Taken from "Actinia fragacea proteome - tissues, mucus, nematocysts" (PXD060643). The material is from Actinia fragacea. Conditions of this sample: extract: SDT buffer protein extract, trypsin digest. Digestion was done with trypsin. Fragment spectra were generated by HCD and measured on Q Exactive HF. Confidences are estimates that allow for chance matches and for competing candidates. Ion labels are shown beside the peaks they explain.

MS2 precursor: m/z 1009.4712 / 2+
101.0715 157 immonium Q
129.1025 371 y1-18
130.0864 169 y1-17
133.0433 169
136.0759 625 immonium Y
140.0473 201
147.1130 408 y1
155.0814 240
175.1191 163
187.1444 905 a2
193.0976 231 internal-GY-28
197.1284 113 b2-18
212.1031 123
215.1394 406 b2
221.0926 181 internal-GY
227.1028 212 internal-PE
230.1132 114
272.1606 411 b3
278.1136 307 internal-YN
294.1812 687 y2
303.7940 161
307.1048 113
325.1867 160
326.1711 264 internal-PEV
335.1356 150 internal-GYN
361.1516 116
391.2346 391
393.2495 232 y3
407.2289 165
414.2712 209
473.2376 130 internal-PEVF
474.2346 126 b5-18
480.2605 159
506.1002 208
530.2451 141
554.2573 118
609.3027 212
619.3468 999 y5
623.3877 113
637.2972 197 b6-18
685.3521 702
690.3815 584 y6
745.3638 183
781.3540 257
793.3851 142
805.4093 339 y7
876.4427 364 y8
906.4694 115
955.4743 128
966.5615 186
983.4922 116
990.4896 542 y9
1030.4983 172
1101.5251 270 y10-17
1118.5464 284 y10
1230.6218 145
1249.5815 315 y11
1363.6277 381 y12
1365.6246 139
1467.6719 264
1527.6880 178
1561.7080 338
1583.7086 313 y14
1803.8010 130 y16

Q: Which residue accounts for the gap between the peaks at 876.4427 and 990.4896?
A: Measured gap 114.0469 versus residue mass 114.0429: a match to asparagine (N).

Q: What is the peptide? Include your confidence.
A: TIGYGYNMQNADAPEVFK
Match confidence: 99%

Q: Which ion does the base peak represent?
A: Peak m/z 619.3468 -> y5: the last 5 residues (PEVFK), charge 1+.